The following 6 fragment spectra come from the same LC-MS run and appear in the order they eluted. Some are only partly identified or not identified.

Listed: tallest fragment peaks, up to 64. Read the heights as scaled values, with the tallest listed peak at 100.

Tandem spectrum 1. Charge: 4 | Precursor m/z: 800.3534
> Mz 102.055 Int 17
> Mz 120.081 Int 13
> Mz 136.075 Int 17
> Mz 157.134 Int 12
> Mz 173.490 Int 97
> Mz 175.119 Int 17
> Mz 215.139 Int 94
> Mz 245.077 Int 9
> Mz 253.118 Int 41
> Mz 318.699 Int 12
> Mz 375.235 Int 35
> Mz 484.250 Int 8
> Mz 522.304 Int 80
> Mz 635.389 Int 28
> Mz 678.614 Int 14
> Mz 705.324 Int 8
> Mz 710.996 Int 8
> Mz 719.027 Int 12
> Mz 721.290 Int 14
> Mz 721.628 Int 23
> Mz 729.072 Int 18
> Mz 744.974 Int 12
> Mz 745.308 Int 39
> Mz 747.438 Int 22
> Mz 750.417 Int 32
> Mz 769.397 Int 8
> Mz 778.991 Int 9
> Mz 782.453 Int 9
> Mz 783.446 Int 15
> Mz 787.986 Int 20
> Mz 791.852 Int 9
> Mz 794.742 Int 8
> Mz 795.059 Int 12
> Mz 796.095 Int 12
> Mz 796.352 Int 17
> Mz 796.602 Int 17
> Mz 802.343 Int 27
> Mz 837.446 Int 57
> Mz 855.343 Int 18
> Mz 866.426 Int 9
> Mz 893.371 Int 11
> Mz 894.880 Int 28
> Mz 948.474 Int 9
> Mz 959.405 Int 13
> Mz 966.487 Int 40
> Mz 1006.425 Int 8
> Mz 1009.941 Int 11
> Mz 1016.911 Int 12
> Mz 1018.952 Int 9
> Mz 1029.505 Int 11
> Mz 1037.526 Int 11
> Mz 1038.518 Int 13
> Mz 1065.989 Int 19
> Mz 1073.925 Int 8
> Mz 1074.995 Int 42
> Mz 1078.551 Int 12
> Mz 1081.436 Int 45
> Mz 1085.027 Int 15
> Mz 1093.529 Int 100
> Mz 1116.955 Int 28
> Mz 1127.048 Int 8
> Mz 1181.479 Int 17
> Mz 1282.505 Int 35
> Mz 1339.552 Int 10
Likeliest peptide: ALVLDC(cys)HYPEDEVGQEDEAESDIFSIR (very low)
Ions assigned:
> Mz 102.055 Int 17 "Imm-E"
> Mz 120.081 Int 13 "Imm-F"
> Mz 136.075 Int 17 "Imm-Y"
> Mz 157.134 Int 12 "a(2)"
> Mz 173.490 Int 97 "n/a"
> Mz 175.119 Int 17 "y(1)"
> Mz 215.139 Int 94 "n/a"
> Mz 245.077 Int 9 "n/a"
> Mz 253.118 Int 41 "n/a"
> Mz 318.699 Int 12 "n/a"
> Mz 375.235 Int 35 "y(3)"
> Mz 484.250 Int 8 "n/a"
> Mz 522.304 Int 80 "y(4)"
> Mz 635.389 Int 28 "y(5)"
> Mz 678.614 Int 14 "n/a"
> Mz 705.324 Int 8 "n/a"
> Mz 710.996 Int 8 "n/a"
> Mz 719.027 Int 12 "n/a"
> Mz 721.290 Int 14 "n/a"
> Mz 721.628 Int 23 "n/a"
> Mz 729.072 Int 18 "n/a"
> Mz 744.974 Int 12 "n/a"
> Mz 745.308 Int 39 "n/a"
> Mz 747.438 Int 22 "n/a"
> Mz 750.417 Int 32 "y(6)"
> Mz 769.397 Int 8 "n/a"
> Mz 778.991 Int 9 "n/a"
> Mz 782.453 Int 9 "n/a"
> Mz 783.446 Int 15 "n/a"
> Mz 787.986 Int 20 "n/a"
> Mz 791.852 Int 9 "n/a"
> Mz 794.742 Int 8 "n/a"
> Mz 795.059 Int 12 "n/a"
> Mz 796.095 Int 12 "prec-17^4"
> Mz 796.352 Int 17 "prec-17^4 isotope"
> Mz 796.602 Int 17 "prec-17^4 2nd isotope"
> Mz 802.343 Int 27 "b(13)^2"
> Mz 837.446 Int 57 "y(7)"
> Mz 855.343 Int 18 "n/a"
> Mz 866.426 Int 9 "n/a"
> Mz 893.371 Int 11 "n/a"
> Mz 894.880 Int 28 "b(15)^2"
> Mz 948.474 Int 9 "y(8)-18"
> Mz 959.405 Int 13 "b(16)^2"
> Mz 966.487 Int 40 "y(8)"
> Mz 1006.425 Int 8 "n/a"
> Mz 1009.941 Int 11 "n/a"
> Mz 1016.911 Int 12 "b(17)^2"
> Mz 1018.952 Int 9 "n/a"
> Mz 1029.505 Int 11 "n/a"
> Mz 1037.526 Int 11 "y(9)"
> Mz 1038.518 Int 13 "n/a"
> Mz 1065.989 Int 19 "n/a"
> Mz 1073.925 Int 8 "n/a"
> Mz 1074.995 Int 42 "n/a"
> Mz 1078.551 Int 12 "n/a"
> Mz 1081.436 Int 45 "b(18)^2"
> Mz 1085.027 Int 15 "n/a"
> Mz 1093.529 Int 100 "n/a"
> Mz 1116.955 Int 28 "b(19)^2"
> Mz 1127.048 Int 8 "n/a"
> Mz 1181.479 Int 17 "b(20)^2"
> Mz 1282.505 Int 35 "b(22)^2"
> Mz 1339.552 Int 10 "n/a"

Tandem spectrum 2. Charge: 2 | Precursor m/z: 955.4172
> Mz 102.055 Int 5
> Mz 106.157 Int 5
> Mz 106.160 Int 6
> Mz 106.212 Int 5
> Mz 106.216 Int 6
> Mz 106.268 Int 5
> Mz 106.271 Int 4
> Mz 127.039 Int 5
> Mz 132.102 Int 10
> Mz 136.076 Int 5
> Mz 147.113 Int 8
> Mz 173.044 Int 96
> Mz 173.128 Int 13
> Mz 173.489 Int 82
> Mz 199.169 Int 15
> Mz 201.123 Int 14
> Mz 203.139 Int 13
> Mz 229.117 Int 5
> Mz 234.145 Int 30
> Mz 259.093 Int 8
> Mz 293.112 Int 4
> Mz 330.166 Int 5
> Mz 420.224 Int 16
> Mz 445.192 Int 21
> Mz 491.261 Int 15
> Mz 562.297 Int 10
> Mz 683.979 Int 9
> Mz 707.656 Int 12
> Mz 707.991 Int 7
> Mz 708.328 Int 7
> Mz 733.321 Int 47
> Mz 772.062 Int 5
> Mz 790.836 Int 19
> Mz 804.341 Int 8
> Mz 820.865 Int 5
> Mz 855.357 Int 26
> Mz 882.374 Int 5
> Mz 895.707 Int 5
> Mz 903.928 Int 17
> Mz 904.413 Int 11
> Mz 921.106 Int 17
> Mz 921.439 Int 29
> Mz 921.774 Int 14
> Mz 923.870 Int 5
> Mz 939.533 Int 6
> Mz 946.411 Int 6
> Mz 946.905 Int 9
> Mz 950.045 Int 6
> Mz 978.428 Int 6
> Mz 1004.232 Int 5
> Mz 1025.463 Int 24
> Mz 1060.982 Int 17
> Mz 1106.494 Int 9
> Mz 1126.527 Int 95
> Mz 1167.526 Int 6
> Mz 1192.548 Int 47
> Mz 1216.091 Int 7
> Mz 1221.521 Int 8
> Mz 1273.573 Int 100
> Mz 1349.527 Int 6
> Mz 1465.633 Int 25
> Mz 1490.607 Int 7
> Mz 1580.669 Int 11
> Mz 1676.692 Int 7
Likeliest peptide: SIEDPFDQDDWAAWSK (very high)
Intensity explained: 30%; Stretches of unproven order: S1-I2, P5-F6, D9-W11
Ions assigned:
> Mz 102.055 Int 5 "Imm-E"
> Mz 106.157 Int 5 "n/a"
> Mz 106.160 Int 6 "n/a"
> Mz 106.212 Int 5 "n/a"
> Mz 106.216 Int 6 "n/a"
> Mz 106.268 Int 5 "n/a"
> Mz 106.271 Int 4 "n/a"
> Mz 127.039 Int 5 "n/a"
> Mz 132.102 Int 10 "n/a"
> Mz 136.076 Int 5 "n/a"
> Mz 147.113 Int 8 "y(1)"
> Mz 173.044 Int 96 "n/a"
> Mz 173.128 Int 13 "a(2)"
> Mz 173.489 Int 82 "n/a"
> Mz 199.169 Int 15 "n/a"
> Mz 201.123 Int 14 "b(2)"
> Mz 203.139 Int 13 "n/a"
> Mz 229.117 Int 5 "n/a"
> Mz 234.145 Int 30 "y(2)"
> Mz 259.093 Int 8 "n/a"
> Mz 293.112 Int 4 "n/a"
> Mz 330.166 Int 5 "b(3)"
> Mz 420.224 Int 16 "y(3)"
> Mz 445.192 Int 21 "b(4)"
> Mz 491.261 Int 15 "y(4)"
> Mz 562.297 Int 10 "y(5)"
> Mz 683.979 Int 9 "n/a"
> Mz 707.656 Int 12 "n/a"
> Mz 707.991 Int 7 "n/a"
> Mz 708.328 Int 7 "n/a"
> Mz 733.321 Int 47 "y(12)^2"
> Mz 772.062 Int 5 "n/a"
> Mz 790.836 Int 19 "y(13)^2"
> Mz 804.341 Int 8 "b(7)"
> Mz 820.865 Int 5 "n/a"
> Mz 855.357 Int 26 "y(14)^2"
> Mz 882.374 Int 5 "n/a"
> Mz 895.707 Int 5 "n/a"
> Mz 903.928 Int 17 "n/a"
> Mz 904.413 Int 11 "n/a"
> Mz 921.106 Int 17 "n/a"
> Mz 921.439 Int 29 "n/a"
> Mz 921.774 Int 14 "n/a"
> Mz 923.870 Int 5 "n/a"
> Mz 939.533 Int 6 "n/a"
> Mz 946.411 Int 6 "prec-18^2"
> Mz 946.905 Int 9 "prec-17^2"
> Mz 950.045 Int 6 "n/a"
> Mz 978.428 Int 6 "y(8)"
> Mz 1004.232 Int 5 "n/a"
> Mz 1025.463 Int 24 "n/a"
> Mz 1060.982 Int 17 "n/a"
> Mz 1106.494 Int 9 "y(9)"
> Mz 1126.527 Int 95 "n/a"
> Mz 1167.526 Int 6 "n/a"
> Mz 1192.548 Int 47 "n/a"
> Mz 1216.091 Int 7 "n/a"
> Mz 1221.521 Int 8 "y(10)"
> Mz 1273.573 Int 100 "n/a"
> Mz 1349.527 Int 6 "n/a"
> Mz 1465.633 Int 25 "y(12)"
> Mz 1490.607 Int 7 "b(13)"
> Mz 1580.669 Int 11 "y(13)"
> Mz 1676.692 Int 7 "b(14)"

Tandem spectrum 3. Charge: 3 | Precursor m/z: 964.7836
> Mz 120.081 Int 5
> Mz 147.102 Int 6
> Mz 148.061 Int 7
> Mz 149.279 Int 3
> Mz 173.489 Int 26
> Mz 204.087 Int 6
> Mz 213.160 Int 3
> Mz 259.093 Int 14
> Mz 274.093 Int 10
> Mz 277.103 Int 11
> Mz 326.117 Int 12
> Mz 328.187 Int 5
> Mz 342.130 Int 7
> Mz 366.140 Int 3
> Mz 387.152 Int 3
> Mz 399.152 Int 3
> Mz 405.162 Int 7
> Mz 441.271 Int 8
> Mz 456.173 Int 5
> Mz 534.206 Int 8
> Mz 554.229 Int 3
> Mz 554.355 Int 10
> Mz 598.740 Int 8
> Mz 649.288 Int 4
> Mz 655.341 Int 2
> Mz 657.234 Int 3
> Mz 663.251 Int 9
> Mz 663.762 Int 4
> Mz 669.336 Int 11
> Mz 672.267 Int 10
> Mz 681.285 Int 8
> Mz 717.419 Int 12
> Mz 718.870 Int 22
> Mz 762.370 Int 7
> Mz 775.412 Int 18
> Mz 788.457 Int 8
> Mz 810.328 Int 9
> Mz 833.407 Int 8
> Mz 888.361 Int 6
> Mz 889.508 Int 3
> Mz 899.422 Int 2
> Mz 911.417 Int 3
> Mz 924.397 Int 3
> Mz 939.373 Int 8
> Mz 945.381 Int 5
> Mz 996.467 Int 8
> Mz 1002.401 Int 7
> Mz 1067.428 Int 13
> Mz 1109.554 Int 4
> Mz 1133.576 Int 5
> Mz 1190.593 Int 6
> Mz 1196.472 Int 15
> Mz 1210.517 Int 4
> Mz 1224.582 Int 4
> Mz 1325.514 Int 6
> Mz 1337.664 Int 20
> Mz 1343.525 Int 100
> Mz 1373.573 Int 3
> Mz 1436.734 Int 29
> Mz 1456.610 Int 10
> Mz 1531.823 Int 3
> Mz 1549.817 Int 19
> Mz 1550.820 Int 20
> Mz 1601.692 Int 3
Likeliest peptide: IVDILYATDEGFVIPDEGGPQEEQEE (very high)
Intensity explained: 58%; Stretches of unproven order: I1-V2, D9-E10, P15-E17, P20-Q21
Ions assigned:
> Mz 120.081 Int 5 "Imm-F"
> Mz 147.102 Int 6 "n/a"
> Mz 148.061 Int 7 "y(1)"
> Mz 149.279 Int 3 "n/a"
> Mz 173.489 Int 26 "n/a"
> Mz 204.087 Int 6 "n/a"
> Mz 213.160 Int 3 "b(2)"
> Mz 259.093 Int 14 "y(2)-18"
> Mz 274.093 Int 10 "n/a"
> Mz 277.103 Int 11 "y(2)"
> Mz 326.117 Int 12 "n/a"
> Mz 328.187 Int 5 "b(3)"
> Mz 342.130 Int 7 "internal-PDE"
> Mz 366.140 Int 3 "n/a"
> Mz 387.152 Int 3 "y(3)-18"
> Mz 399.152 Int 3 "internal-PDEG"
> Mz 405.162 Int 7 "y(3)"
> Mz 441.271 Int 8 "b(4)"
> Mz 456.173 Int 5 "internal-PDEGG"
> Mz 534.206 Int 8 "y(4)"
> Mz 554.229 Int 3 "n/a"
> Mz 554.355 Int 10 "b(5)"
> Mz 598.740 Int 8 "n/a"
> Mz 649.288 Int 4 "n/a"
> Mz 655.341 Int 2 "n/a"
> Mz 657.234 Int 3 "n/a"
> Mz 663.251 Int 9 "y(5)"
> Mz 663.762 Int 4 "n/a"
> Mz 669.336 Int 11 "n/a"
> Mz 672.267 Int 10 "n/a"
> Mz 681.285 Int 8 "n/a"
> Mz 717.419 Int 12 "b(6)"
> Mz 718.870 Int 22 "n/a"
> Mz 762.370 Int 7 "n/a"
> Mz 775.412 Int 18 "n/a"
> Mz 788.457 Int 8 "b(7)"
> Mz 810.328 Int 9 "n/a"
> Mz 833.407 Int 8 "n/a"
> Mz 888.361 Int 6 "y(7)"
> Mz 889.508 Int 3 "b(8)"
> Mz 899.422 Int 2 "n/a"
> Mz 911.417 Int 3 "n/a"
> Mz 924.397 Int 3 "n/a"
> Mz 939.373 Int 8 "n/a"
> Mz 945.381 Int 5 "y(8)"
> Mz 996.467 Int 8 "n/a"
> Mz 1002.401 Int 7 "y(9)"
> Mz 1067.428 Int 13 "n/a"
> Mz 1109.554 Int 4 "n/a"
> Mz 1133.576 Int 5 "b(10)"
> Mz 1190.593 Int 6 "b(11)"
> Mz 1196.472 Int 15 "n/a"
> Mz 1210.517 Int 4 "n/a"
> Mz 1224.582 Int 4 "n/a"
> Mz 1325.514 Int 6 "y(12)-18"
> Mz 1337.664 Int 20 "b(12)"
> Mz 1343.525 Int 100 "y(12)"
> Mz 1373.573 Int 3 "n/a"
> Mz 1436.734 Int 29 "b(13)"
> Mz 1456.610 Int 10 "y(13)"
> Mz 1531.823 Int 3 "n/a"
> Mz 1549.817 Int 19 "b(14)"
> Mz 1550.820 Int 20 "b(14) isotope"
> Mz 1601.692 Int 3 "n/a"

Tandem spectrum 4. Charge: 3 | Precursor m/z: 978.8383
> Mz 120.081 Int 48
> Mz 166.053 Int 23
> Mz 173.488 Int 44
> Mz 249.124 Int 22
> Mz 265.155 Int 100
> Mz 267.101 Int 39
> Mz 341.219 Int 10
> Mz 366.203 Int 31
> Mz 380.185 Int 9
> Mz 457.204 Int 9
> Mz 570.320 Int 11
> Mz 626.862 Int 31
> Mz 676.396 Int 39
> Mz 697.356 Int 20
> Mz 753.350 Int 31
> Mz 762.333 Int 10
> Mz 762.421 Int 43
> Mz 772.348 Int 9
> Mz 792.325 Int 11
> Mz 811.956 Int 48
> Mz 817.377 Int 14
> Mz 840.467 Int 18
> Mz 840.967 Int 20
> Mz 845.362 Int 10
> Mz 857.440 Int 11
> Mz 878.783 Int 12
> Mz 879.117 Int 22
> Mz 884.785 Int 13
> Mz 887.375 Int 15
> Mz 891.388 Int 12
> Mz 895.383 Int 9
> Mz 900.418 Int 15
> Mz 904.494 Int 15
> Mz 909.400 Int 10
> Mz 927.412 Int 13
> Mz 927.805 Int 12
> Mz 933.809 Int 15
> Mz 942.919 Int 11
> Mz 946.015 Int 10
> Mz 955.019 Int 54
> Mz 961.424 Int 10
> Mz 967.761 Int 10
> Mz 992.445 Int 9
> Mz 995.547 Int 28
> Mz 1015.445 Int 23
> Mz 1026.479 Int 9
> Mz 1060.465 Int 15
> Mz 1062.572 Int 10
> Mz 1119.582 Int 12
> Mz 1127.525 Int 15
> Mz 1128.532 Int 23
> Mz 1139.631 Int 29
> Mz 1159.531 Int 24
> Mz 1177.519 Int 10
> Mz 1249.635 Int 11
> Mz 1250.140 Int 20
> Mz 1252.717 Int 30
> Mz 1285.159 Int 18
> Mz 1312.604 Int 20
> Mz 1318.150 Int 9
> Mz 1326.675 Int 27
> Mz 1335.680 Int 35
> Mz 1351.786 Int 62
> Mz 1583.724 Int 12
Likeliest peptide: NIILEEGKEILVGDVGQTVDDPYATFV (very high)
Intensity explained: 64%; Stretches of unproven order: N1-I3, L4-I10, G13-D14, P22-Y23, F26-V27
Ions assigned:
> Mz 120.081 Int 48 "Imm-F"
> Mz 166.053 Int 23 "n/a"
> Mz 173.488 Int 44 "n/a"
> Mz 249.124 Int 22 "internal-TF"
> Mz 265.155 Int 100 "y(2)"
> Mz 267.101 Int 39 "n/a"
> Mz 341.219 Int 10 "b(3)"
> Mz 366.203 Int 31 "y(3)"
> Mz 380.185 Int 9 "n/a"
> Mz 457.204 Int 9 "n/a"
> Mz 570.320 Int 11 "b(10)^2"
> Mz 626.862 Int 31 "b(11)^2"
> Mz 676.396 Int 39 "b(12)^2"
> Mz 697.356 Int 20 "y(6)"
> Mz 753.350 Int 31 "n/a"
> Mz 762.333 Int 10 "n/a"
> Mz 762.421 Int 43 "b(14)^2"
> Mz 772.348 Int 9 "n/a"
> Mz 792.325 Int 11 "n/a"
> Mz 811.956 Int 48 "b(15)^2"
> Mz 817.377 Int 14 "n/a"
> Mz 840.467 Int 18 "b(16)^2"
> Mz 840.967 Int 20 "b(16)^2 isotope"
> Mz 845.362 Int 10 "n/a"
> Mz 857.440 Int 11 "n/a"
> Mz 878.783 Int 12 "n/a"
> Mz 879.117 Int 22 "n/a"
> Mz 884.785 Int 13 "n/a"
> Mz 887.375 Int 15 "n/a"
> Mz 891.388 Int 12 "n/a"
> Mz 895.383 Int 9 "n/a"
> Mz 900.418 Int 15 "n/a"
> Mz 904.494 Int 15 "b(17)^2"
> Mz 909.400 Int 10 "y(8)-18"
> Mz 927.412 Int 13 "y(8)"
> Mz 927.805 Int 12 "n/a"
> Mz 933.809 Int 15 "n/a"
> Mz 942.919 Int 11 "n/a"
> Mz 946.015 Int 10 "b(18)-18^2"
> Mz 955.019 Int 54 "b(18)^2"
> Mz 961.424 Int 10 "n/a"
> Mz 967.761 Int 10 "n/a"
> Mz 992.445 Int 9 "n/a"
> Mz 995.547 Int 28 "b(19)-18^2"
> Mz 1015.445 Int 23 "n/a"
> Mz 1026.479 Int 9 "y(9)"
> Mz 1060.465 Int 15 "n/a"
> Mz 1062.572 Int 10 "n/a"
> Mz 1119.582 Int 12 "b(21)^2"
> Mz 1127.525 Int 15 "y(10)"
> Mz 1128.532 Int 23 "n/a"
> Mz 1139.631 Int 29 "b(10)"
> Mz 1159.531 Int 24 "n/a"
> Mz 1177.519 Int 10 "n/a"
> Mz 1249.635 Int 11 "b(23)^2"
> Mz 1250.140 Int 20 "b(23)^2 isotope"
> Mz 1252.717 Int 30 "b(11)"
> Mz 1285.159 Int 18 "b(24)^2"
> Mz 1312.604 Int 20 "y(12)"
> Mz 1318.150 Int 9 "n/a"
> Mz 1326.675 Int 27 "b(25)-18^2"
> Mz 1335.680 Int 35 "b(25)^2"
> Mz 1351.786 Int 62 "b(12)"
> Mz 1583.724 Int 12 "y(15)"

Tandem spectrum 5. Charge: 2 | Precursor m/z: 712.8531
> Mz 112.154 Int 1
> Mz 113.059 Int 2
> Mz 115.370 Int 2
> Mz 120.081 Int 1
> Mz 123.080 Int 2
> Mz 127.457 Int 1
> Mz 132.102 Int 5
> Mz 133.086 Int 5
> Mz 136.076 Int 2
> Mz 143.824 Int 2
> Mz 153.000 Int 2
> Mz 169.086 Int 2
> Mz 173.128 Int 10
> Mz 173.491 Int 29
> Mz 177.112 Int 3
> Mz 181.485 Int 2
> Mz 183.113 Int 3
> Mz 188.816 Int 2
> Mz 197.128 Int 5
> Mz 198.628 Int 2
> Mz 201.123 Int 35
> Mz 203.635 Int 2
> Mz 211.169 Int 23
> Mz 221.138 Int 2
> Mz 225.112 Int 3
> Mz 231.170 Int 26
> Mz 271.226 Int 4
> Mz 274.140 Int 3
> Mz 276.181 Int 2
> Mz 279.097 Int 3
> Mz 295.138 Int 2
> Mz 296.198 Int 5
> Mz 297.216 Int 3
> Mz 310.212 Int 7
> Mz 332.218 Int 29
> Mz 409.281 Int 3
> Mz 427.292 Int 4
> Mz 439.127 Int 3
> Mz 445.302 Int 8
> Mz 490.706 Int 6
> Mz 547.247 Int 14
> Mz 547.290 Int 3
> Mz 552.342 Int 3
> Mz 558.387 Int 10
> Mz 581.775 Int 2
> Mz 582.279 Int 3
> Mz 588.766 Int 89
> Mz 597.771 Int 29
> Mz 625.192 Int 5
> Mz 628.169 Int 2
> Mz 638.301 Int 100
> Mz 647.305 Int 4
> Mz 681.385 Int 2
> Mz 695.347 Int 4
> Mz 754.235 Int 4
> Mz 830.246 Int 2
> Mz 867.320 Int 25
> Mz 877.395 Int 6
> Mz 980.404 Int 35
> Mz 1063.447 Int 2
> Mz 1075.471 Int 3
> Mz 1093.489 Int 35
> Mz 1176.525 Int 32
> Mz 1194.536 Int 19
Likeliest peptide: YDC(cam)GEEILITVL (very high)
Intensity explained: 36%; Stretches of unproven order: Y1-D2, G4-E5
Ions assigned:
> Mz 112.154 Int 1 "n/a"
> Mz 113.059 Int 2 "n/a"
> Mz 115.370 Int 2 "n/a"
> Mz 120.081 Int 1 "n/a"
> Mz 123.080 Int 2 "n/a"
> Mz 127.457 Int 1 "n/a"
> Mz 132.102 Int 5 "y(1)"
> Mz 133.086 Int 5 "n/a"
> Mz 136.076 Int 2 "Imm-Y"
> Mz 143.824 Int 2 "n/a"
> Mz 153.000 Int 2 "n/a"
> Mz 169.086 Int 2 "n/a"
> Mz 173.128 Int 10 "n/a"
> Mz 173.491 Int 29 "n/a"
> Mz 177.112 Int 3 "n/a"
> Mz 181.485 Int 2 "n/a"
> Mz 183.113 Int 3 "n/a"
> Mz 188.816 Int 2 "n/a"
> Mz 197.128 Int 5 "n/a"
> Mz 198.628 Int 2 "n/a"
> Mz 201.123 Int 35 "n/a"
> Mz 203.635 Int 2 "n/a"
> Mz 211.169 Int 23 "n/a"
> Mz 221.138 Int 2 "n/a"
> Mz 225.112 Int 3 "n/a"
> Mz 231.170 Int 26 "y(2)"
> Mz 271.226 Int 4 "n/a"
> Mz 274.140 Int 3 "n/a"
> Mz 276.181 Int 2 "n/a"
> Mz 279.097 Int 3 "b(2)"
> Mz 295.138 Int 2 "n/a"
> Mz 296.198 Int 5 "n/a"
> Mz 297.216 Int 3 "n/a"
> Mz 310.212 Int 7 "n/a"
> Mz 332.218 Int 29 "y(3)"
> Mz 409.281 Int 3 "n/a"
> Mz 427.292 Int 4 "y(4)-18"
> Mz 439.127 Int 3 "b(3)"
> Mz 445.302 Int 8 "y(4)"
> Mz 490.706 Int 6 "n/a"
> Mz 547.247 Int 14 "n/a"
> Mz 547.290 Int 3 "n/a"
> Mz 552.342 Int 3 "n/a"
> Mz 558.387 Int 10 "y(5)"
> Mz 581.775 Int 2 "n/a"
> Mz 582.279 Int 3 "n/a"
> Mz 588.766 Int 89 "n/a"
> Mz 597.771 Int 29 "n/a"
> Mz 625.192 Int 5 "b(5)"
> Mz 628.169 Int 2 "n/a"
> Mz 638.301 Int 100 "n/a"
> Mz 647.305 Int 4 "n/a"
> Mz 681.385 Int 2 "n/a"
> Mz 695.347 Int 4 "n/a"
> Mz 754.235 Int 4 "b(6)"
> Mz 830.246 Int 2 "n/a"
> Mz 867.320 Int 25 "b(7)"
> Mz 877.395 Int 6 "n/a"
> Mz 980.404 Int 35 "b(8)"
> Mz 1063.447 Int 2 "n/a"
> Mz 1075.471 Int 3 "b(9)-18"
> Mz 1093.489 Int 35 "b(9)"
> Mz 1176.525 Int 32 "b(10)-18"
> Mz 1194.536 Int 19 "b(10)"

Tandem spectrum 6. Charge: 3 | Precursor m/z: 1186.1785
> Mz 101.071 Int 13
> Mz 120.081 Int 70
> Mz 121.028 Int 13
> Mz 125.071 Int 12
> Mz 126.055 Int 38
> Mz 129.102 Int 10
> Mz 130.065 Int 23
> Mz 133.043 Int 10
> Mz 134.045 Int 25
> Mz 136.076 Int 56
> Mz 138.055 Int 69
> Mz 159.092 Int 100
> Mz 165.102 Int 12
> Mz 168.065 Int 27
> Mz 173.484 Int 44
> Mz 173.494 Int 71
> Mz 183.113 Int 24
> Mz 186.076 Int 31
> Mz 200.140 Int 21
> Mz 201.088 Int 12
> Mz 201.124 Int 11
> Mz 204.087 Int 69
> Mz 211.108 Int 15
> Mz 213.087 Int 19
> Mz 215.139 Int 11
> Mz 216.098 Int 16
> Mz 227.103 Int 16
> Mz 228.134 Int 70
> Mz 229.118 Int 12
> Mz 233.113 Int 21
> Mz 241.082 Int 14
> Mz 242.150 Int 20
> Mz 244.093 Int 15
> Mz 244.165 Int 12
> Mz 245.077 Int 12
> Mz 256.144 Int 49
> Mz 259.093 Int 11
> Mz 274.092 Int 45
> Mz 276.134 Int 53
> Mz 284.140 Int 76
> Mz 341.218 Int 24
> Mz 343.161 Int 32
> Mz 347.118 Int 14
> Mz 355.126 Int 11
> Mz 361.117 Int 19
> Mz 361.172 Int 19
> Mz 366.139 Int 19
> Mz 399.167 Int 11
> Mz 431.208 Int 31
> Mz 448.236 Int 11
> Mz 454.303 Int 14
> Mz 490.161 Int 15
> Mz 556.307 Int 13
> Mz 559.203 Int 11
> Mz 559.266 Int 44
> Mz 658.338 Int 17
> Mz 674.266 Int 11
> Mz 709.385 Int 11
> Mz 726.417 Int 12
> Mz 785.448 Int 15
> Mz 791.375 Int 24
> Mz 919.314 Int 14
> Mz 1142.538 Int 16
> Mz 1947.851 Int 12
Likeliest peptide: LNIQSGLEDGDLYDGAWC(cam)AEEQDADPWFQVD (high)
Intensity explained: 42%; Stretches of unproven order: L1-N2, Q4-S5, G6-L7, E8-D11, L12-D25, P26-F28
Ions assigned:
> Mz 101.071 Int 13 "Imm-Q"
> Mz 120.081 Int 70 "Imm-F"
> Mz 121.028 Int 13 "n/a"
> Mz 125.071 Int 12 "n/a"
> Mz 126.055 Int 38 "n/a"
> Mz 129.102 Int 10 "n/a"
> Mz 130.065 Int 23 "n/a"
> Mz 133.043 Int 10 "Imm-C(cam)"
> Mz 134.045 Int 25 "y(1)"
> Mz 136.076 Int 56 "Imm-Y"
> Mz 138.055 Int 69 "n/a"
> Mz 159.092 Int 100 "Imm-W"
> Mz 165.102 Int 12 "n/a"
> Mz 168.065 Int 27 "n/a"
> Mz 173.484 Int 44 "n/a"
> Mz 173.494 Int 71 "n/a"
> Mz 183.113 Int 24 "n/a"
> Mz 186.076 Int 31 "n/a"
> Mz 200.140 Int 21 "a(2)"
> Mz 201.088 Int 12 "n/a"
> Mz 201.124 Int 11 "n/a"
> Mz 204.087 Int 69 "n/a"
> Mz 211.108 Int 15 "b(2)-17"
> Mz 213.087 Int 19 "n/a"
> Mz 215.139 Int 11 "n/a"
> Mz 216.098 Int 16 "n/a"
> Mz 227.103 Int 16 "n/a"
> Mz 228.134 Int 70 "b(2)"
> Mz 229.118 Int 12 "n/a"
> Mz 233.113 Int 21 "y(2)"
> Mz 241.082 Int 14 "n/a"
> Mz 242.150 Int 20 "n/a"
> Mz 244.093 Int 15 "internal-DGA"
> Mz 244.165 Int 12 "n/a"
> Mz 245.077 Int 12 "n/a"
> Mz 256.144 Int 49 "n/a"
> Mz 259.093 Int 11 "n/a"
> Mz 274.092 Int 45 "n/a"
> Mz 276.134 Int 53 "n/a"
> Mz 284.140 Int 76 "n/a"
> Mz 341.218 Int 24 "b(3)"
> Mz 343.161 Int 32 "y(3)-18"
> Mz 347.118 Int 14 "n/a"
> Mz 355.126 Int 11 "n/a"
> Mz 361.117 Int 19 "internal-C(cam)AE"
> Mz 361.172 Int 19 "y(3)"
> Mz 366.139 Int 19 "n/a"
> Mz 399.167 Int 11 "internal-DPW"
> Mz 431.208 Int 31 "internal-PWF"
> Mz 448.236 Int 11 "n/a"
> Mz 454.303 Int 14 "n/a"
> Mz 490.161 Int 15 "internal-C(cam)AEE"
> Mz 556.307 Int 13 "b(5)"
> Mz 559.203 Int 11 "n/a"
> Mz 559.266 Int 44 "internal-PWFQ"
> Mz 658.338 Int 17 "internal-PWFQV"
> Mz 674.266 Int 11 "n/a"
> Mz 709.385 Int 11 "b(7)-17"
> Mz 726.417 Int 12 "b(7)"
> Mz 785.448 Int 15 "n/a"
> Mz 791.375 Int 24 "y(6)"
> Mz 919.314 Int 14 "n/a"
> Mz 1142.538 Int 16 "b(11)"
> Mz 1947.851 Int 12 "n/a"

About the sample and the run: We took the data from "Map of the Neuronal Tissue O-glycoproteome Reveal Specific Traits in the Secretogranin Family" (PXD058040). Sampled organism(s): Homo sapiens. Conditions of this sample: strain: SH-SY5Y; material: conditioned culture medium (secretome); genotype: wild type; medium: serum-free RPMI. Protease: trypsin. The instrument in this experiment was Orbitrap Fusion; ions were fragmented by HCD.